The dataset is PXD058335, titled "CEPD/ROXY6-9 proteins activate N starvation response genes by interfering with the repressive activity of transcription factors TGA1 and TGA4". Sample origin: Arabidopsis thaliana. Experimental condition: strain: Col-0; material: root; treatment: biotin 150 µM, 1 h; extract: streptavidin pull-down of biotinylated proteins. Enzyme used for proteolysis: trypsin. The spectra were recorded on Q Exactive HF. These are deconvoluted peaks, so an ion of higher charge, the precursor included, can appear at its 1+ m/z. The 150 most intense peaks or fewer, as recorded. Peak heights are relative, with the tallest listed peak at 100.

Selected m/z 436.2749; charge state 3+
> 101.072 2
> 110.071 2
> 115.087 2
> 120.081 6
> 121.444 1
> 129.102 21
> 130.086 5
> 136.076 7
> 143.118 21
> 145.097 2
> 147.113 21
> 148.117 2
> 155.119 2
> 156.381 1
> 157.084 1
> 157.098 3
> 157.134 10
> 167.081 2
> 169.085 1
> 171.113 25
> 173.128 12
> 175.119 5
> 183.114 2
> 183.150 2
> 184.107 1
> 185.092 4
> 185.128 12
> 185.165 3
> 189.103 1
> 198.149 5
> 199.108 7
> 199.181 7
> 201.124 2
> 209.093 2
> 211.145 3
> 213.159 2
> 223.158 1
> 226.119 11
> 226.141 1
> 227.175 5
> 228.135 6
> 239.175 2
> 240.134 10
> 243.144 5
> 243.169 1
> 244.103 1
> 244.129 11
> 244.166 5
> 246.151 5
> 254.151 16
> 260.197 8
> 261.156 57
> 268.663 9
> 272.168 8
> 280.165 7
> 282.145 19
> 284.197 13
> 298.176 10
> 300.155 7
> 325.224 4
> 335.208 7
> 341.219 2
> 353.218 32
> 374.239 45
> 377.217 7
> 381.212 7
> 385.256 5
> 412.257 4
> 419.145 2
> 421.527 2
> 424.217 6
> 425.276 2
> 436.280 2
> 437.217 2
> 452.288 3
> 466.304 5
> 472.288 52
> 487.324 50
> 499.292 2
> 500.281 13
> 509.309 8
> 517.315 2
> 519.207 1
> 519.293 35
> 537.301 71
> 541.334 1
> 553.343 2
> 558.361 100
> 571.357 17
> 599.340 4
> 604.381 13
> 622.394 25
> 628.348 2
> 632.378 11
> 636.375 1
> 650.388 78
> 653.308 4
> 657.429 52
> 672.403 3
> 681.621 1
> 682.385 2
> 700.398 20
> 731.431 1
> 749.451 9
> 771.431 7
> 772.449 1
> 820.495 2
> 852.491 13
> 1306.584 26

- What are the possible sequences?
  [Gln->pyro-Glu]-QKIPSIVALINK
Match confidence: almost certain
Close rivals: -

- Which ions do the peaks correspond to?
  101.072: Q immonium, 129.102: y1-H2O, 130.086: y1-NH3, 143.118: VA-CO internal, 147.113: y1, 148.117: y1 13C, 157.098: PS-CO internal, 157.134: AL-CO internal, 167.081: PS-H2O internal, 171.113: VA internal, 173.128: SI-CO internal, 183.114: SI-H2O internal, 183.150: IP-CO internal, 185.092: PS internal, 185.128: AL internal, 185.165: IV-CO internal, 199.181: LI-CO internal, 201.124: SI internal, 211.145: IP internal, 213.159: IV internal, 227.175: LI internal, 228.135: IN internal, 240.134: b2, 243.144: y2-H2O, 244.129: y2-NH3, 244.166: y4²⁺, 261.156: y2, 280.165: IPS-H2O internal, 284.197: IVA internal, 298.176: IPS internal, 325.224: a3, 335.208: b3-H2O, 341.219: LIN internal, 353.218: b3, 374.239: y3, 412.257: ALIN internal, 487.324: y4, 509.309: a5, 519.293: b5-H2O, 537.301: b5, 541.334: y5-NH3, 558.361: y5, 622.394: a6, 632.378: b6-H2O, 650.388: b6, 657.429: y6, 749.451: b7, 820.495: b8

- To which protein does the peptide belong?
  Phragmoplastin DRP1C (DRP1C, Q8LF21), residues 298 to 309.

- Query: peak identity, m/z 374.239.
  You are looking at y3 at m/z 374.239, which corresponds to the last 3 residues (INK), charge 1+.